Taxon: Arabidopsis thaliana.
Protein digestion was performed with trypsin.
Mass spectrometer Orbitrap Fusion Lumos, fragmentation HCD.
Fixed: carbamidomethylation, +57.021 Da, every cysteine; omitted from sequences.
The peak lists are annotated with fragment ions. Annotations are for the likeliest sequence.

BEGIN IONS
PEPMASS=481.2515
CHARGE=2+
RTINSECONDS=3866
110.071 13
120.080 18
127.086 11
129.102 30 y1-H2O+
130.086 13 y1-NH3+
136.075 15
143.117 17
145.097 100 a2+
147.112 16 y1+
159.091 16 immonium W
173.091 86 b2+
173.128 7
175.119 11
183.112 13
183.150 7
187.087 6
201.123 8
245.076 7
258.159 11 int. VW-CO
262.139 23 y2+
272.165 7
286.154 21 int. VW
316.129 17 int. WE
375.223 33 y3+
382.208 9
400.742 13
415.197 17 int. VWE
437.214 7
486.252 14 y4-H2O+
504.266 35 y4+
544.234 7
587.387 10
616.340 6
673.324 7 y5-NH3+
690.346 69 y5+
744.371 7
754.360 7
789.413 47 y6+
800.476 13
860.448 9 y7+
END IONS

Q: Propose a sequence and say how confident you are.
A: {"TAVWELDK": 0.99}

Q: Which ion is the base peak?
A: m/z 145.097 corresponds to a2+, i.e. the first 2 residues (TA), charge 1+, minus CO.